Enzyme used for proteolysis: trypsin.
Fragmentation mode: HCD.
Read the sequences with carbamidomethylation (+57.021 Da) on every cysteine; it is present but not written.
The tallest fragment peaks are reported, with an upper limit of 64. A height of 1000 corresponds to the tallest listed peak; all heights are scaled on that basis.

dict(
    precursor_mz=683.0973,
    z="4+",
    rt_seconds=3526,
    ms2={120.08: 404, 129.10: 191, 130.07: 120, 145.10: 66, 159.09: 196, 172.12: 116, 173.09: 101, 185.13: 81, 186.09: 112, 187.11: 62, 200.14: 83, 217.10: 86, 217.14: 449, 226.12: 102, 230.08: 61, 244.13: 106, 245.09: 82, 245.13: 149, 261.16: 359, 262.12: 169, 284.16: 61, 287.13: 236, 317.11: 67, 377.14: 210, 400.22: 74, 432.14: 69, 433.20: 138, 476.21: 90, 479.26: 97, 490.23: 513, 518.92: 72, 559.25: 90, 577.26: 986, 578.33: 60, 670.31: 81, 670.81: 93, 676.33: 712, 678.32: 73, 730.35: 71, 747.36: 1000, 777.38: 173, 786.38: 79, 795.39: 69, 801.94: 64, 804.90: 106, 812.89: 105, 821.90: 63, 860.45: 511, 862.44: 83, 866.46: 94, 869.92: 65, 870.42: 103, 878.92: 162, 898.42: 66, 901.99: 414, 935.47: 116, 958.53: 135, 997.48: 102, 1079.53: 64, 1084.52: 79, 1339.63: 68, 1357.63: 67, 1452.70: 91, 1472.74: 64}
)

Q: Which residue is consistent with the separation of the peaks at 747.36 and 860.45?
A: The gap comes to 113.09. The residue that fits is leucine or isoleucine (L/I), residue mass 113.08.

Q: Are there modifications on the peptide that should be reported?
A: No, there is none to report.

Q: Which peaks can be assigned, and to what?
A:
* 261.16 = y2 +NK
* 433.20 = y4 +GD
* 490.23 = y5 +G
* 577.26 = y6 +S
* 676.33 = y7 +V
* 747.36 = y8 +A
* 860.45 = y9 +L
* 262.12 = b2 +FN
* 377.14 = b3 +D
* 476.21 = b4 +V
* 898.42 = b7 +VWH
* 997.48 = b8 +V
* 1084.52 = b9 +S
* 1357.63 = b11 +WS
* 786.38 = b13 2+ +IT
* 821.90 = b14 2+ +A
* 878.92 = b15 2+ +N
* 935.47 = b16 2+ +I
* 129.10 = y1-H2O
* 244.13 = y2-NH3
* 559.25 = y6-H2O
* 245.09 = b2-NH3
* 1339.63 = b11-H2O
* 670.31 = b11-H2O 2+
* 670.81 = b11-NH3 2+
* 1452.70 = b12-H2O
* 777.38 = b13-H2O 2+
* 812.89 = b14-H2O 2+
* 869.92 = b15-H2O 2+
* 870.42 = b15-NH3 2+
* 145.10 = int TA-CO
* 173.09 = int TA
* 185.13 = int LA
* 186.09 = int AN
* 187.11 = int VS
* 230.08 = int ND
* 287.13 = int TAN
* 317.11 = int SGGD
* 400.22 = int ITAN
* 120.08 = imm F
* 159.09 = imm W

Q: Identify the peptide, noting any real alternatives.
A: FNDVVWHVSWSITANILAVSGGDNK (confident)

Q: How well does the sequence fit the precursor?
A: The mass error is -0.3 ppm, as the calculated m/z is 683.0975.

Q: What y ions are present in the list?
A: y2, y4, y5, y6, y7, y8 and y9.